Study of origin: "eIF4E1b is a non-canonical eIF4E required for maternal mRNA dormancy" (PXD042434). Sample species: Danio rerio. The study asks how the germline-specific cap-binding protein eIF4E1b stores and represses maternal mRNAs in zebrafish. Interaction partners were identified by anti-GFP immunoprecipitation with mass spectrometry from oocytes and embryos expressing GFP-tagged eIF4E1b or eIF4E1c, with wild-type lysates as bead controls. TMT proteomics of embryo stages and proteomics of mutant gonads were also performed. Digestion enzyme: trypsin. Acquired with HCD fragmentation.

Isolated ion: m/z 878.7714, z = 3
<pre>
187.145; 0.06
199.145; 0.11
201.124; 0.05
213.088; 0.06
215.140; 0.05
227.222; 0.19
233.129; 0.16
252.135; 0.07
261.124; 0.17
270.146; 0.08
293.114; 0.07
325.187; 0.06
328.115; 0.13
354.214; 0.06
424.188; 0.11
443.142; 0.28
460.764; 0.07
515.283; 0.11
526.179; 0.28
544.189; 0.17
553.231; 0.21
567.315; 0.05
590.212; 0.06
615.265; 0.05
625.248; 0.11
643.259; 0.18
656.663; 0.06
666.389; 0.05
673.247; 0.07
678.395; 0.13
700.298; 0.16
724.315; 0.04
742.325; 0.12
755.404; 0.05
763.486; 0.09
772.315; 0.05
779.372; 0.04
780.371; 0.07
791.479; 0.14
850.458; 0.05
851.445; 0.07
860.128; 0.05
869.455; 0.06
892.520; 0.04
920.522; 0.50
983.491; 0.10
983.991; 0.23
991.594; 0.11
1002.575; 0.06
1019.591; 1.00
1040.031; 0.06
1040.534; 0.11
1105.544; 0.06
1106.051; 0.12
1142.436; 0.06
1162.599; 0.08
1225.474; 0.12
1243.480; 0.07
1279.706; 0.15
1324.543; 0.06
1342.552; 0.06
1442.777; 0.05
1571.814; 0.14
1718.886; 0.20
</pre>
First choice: KGPAPLNLEVPYYEFPDDDTVVVG
Match confidence: high, 90%
Modified residues: none
Molecular formula: C122H180N26O39
Mass error: +0.9 ppm
Explained intensity: 52%
Bonds covered: 9 of 23
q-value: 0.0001
From protein: Cytochrome b-c1 complex subunit Rieske, mitochondrial (uqcrfs1, A7MCR1)
Position in protein: 250-273
Protein's organism: Danio rerio
Measured neutral mass: 2633.292 Da
Annotated peaks:
<pre>
187.145; 0.06 "?"
199.145; 0.11 "?"
201.124; 0.05 "?"
213.088; 0.06 "?"
215.140; 0.05 "?"
227.222; 0.19 "?"
233.129; 0.16 "?"
252.135; 0.07 "?"
261.124; 0.17 "?"
270.146; 0.08 "?"
293.114; 0.07 "?"
325.187; 0.06 "int PLN"
328.115; 0.13 "int PDD"
354.214; 0.06 "b4"
424.188; 0.11 "int PYY"
443.142; 0.28 "int PDDD"
460.764; 0.07 "b9^2"
515.283; 0.11 "?"
526.179; 0.28 "?"
544.189; 0.17 "int PDDDT"
553.231; 0.21 "int PYYE"
567.315; 0.05 "int PLNLE"
590.212; 0.06 "?"
615.265; 0.05 "?"
625.248; 0.11 "?"
643.259; 0.18 "int PDDDTV"
656.663; 0.06 "?"
666.389; 0.05 "?"
673.247; 0.07 "?"
678.395; 0.13 "b7"
700.298; 0.16 "int PYYEF"
724.315; 0.04 "?"
742.325; 0.12 "?"
755.404; 0.05 "?"
763.486; 0.09 "a8"
772.315; 0.05 "?"
779.372; 0.04 "?"
780.371; 0.07 "?"
791.479; 0.14 "b8"
850.458; 0.05 "?"
851.445; 0.07 "?"
860.128; 0.05 "?"
869.455; 0.06 "?"
892.520; 0.04 "?"
920.522; 0.50 "b9"
983.491; 0.10 "?"
983.991; 0.23 "?"
991.594; 0.11 "a10"
1002.575; 0.06 "?"
1019.591; 1.00 "b10"
1040.031; 0.06 "?"
1040.534; 0.11 "?"
1105.544; 0.06 "?"
1106.051; 0.12 "?"
1142.436; 0.06 "?"
1162.599; 0.08 "?"
1225.474; 0.12 "?"
1243.480; 0.07 "?"
1279.706; 0.15 "b12"
1324.543; 0.06 "?"
1342.552; 0.06 "?"
1442.777; 0.05 "b13"
1571.814; 0.14 "b14"
1718.886; 0.20 "b15"
</pre>